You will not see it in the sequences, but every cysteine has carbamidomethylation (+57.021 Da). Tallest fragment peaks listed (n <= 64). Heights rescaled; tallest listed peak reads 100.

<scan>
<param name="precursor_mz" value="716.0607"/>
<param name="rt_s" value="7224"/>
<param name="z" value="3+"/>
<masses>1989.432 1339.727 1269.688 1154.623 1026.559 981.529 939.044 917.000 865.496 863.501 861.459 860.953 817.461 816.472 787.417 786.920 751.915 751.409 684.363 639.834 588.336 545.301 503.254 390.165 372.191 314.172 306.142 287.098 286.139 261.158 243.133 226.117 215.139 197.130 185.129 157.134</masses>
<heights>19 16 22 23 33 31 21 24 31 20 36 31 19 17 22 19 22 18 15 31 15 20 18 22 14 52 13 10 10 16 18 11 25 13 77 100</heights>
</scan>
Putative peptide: ALEIFAYALQYFKEQALK 0.90
Molecular formula: C104H156N22O27
Monoisotopic mass: 2145.1510 Da
Cleavages seen: 8 of 17
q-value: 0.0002
From protein: Heat shock 70 kDa protein 12A (Hspa12a, Q8K0U4)
Organism: Mus musculus
Order not fixed by the main ion series: A1-L2, I4-F5, Y7-L9, F12-K13, E14-K18
Peak labels: 588.336 [y5], 863.501 [y7 +FK], 1026.559 [y8 +Y], 1154.623 [y9 +Q], 751.409 [y12(2+) +YAL], 786.920 [y13(2+) +A], 917.000 [y15(2+) +IF], 981.529 [y16(2+) +E], 185.129 [b2 +AL], 314.172 [b3 +E], 861.459 [b8-H2O], 157.134 [a2], 215.139 [internal LE-CO], 243.133 [internal LE], 261.158 [internal IF], 751.915 [y12(2+) 13C], 787.417 [y13(2+) 13C]

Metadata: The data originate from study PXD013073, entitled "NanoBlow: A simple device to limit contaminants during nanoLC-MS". The biological material was derived from Mus musculus. Whole mouse brain lysed in SDC, reduced/alkylated, trypsin digested, HLB-SPE cleanup; Easy-nLC 1000 with 7 cm C18-AQ column, 12 or 120 min gradients, Q Exactive positive mode, top-15 DDA HCD. Recorded for this sample: material: brain tryptic digest; dose: 100 ng peptide injected. Peptides were generated by digestion with trypsin. How were the spectra acquired? On Q Exactive, using HCD.